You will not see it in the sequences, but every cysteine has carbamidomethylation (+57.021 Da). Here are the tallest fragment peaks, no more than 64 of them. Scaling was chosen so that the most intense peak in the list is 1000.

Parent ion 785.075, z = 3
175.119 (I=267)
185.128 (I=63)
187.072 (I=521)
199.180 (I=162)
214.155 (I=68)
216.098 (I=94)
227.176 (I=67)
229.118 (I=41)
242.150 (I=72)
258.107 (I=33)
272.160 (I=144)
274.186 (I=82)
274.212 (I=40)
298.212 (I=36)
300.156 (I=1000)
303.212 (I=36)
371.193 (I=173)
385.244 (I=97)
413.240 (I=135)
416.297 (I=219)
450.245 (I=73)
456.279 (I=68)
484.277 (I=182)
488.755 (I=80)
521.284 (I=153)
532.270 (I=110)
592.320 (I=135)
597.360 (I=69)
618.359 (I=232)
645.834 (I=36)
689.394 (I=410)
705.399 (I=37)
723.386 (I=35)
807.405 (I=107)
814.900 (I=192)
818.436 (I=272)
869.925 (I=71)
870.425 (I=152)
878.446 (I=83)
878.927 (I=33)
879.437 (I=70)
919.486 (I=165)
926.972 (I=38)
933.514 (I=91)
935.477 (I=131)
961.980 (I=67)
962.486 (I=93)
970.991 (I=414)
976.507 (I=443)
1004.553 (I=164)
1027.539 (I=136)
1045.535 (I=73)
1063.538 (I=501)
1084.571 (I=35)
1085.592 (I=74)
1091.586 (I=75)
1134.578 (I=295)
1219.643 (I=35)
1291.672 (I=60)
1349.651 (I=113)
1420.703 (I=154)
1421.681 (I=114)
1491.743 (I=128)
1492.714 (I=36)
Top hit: GELIAIQHAASQASGTEASDLKR
Match confidence: secure
Mods: none | Calculated monoisotopic mass: 2352.2034 Da | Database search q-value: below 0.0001 | Organism: Myxococcus xanthus | Precursor neutral mass: 2352.203 Da
Explained peaks:
175.119 (I=267) y(1)
185.128 (I=63) int. IA
187.072 (I=521) b(2)
199.180 (I=162) int. LI-28
214.155 (I=68) int. IQ-28
216.098 (I=94) int. SQ
227.176 (I=67) int. LI
229.118 (I=41) int. DL
242.150 (I=72) int. IQ
258.107 (I=33) ?
272.160 (I=144) a(3)
274.186 (I=82) ?
274.212 (I=40) ?
298.212 (I=36) int. LIA
300.156 (I=1000) b(3)
303.212 (I=36) y(2)
371.193 (I=173) ?
385.244 (I=97) a(4)
413.240 (I=135) b(4)
416.297 (I=219) y(3)
450.245 (I=73) int. AIQH
456.279 (I=68) a(5)
484.277 (I=182) b(5)
488.755 (I=80) y(9)(2+)
521.284 (I=153) ?
532.270 (I=110) y(10)(2+)
592.320 (I=135) ?
597.360 (I=69) b(6)
618.359 (I=232) y(5)
645.834 (I=36) ?
689.394 (I=410) y(6)
705.399 (I=37) ?
723.386 (I=35) ?
807.405 (I=107) ?
814.900 (I=192) y(16)(2+)
818.436 (I=272) y(7)
869.925 (I=71) y(17)-18(2+)
870.425 (I=152) y(17)-17(2+)
878.446 (I=83) ?
878.927 (I=33) y(17)(2+)
879.437 (I=70) ?
919.486 (I=165) y(8)
926.972 (I=38) y(18)-17(2+)
933.514 (I=91) b(9)
935.477 (I=131) y(18)(2+)
961.980 (I=67) y(19)-18(2+)
962.486 (I=93) y(19)-17(2+)
970.991 (I=414) y(19)(2+)
976.507 (I=443) y(9)
1004.553 (I=164) b(10)
1027.539 (I=136) y(20)(2+)
1045.535 (I=73) y(10)-18
1063.538 (I=501) y(10)
1084.571 (I=35) ?
1085.592 (I=74) ?
1091.586 (I=75) b(11)
1134.578 (I=295) y(11)
1219.643 (I=35) b(12)
1291.672 (I=60) ?
1349.651 (I=113) y(13)
1420.703 (I=154) y(14)
1421.681 (I=114) ?
1491.743 (I=128) y(15)
1492.714 (I=36) ?

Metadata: Biological source: Myxococcus xanthus DK 1622. Conditions of this sample: strain: DK1622 derivative. The enzyme used for digestion was trypsin. The instrument used was Q Exactive.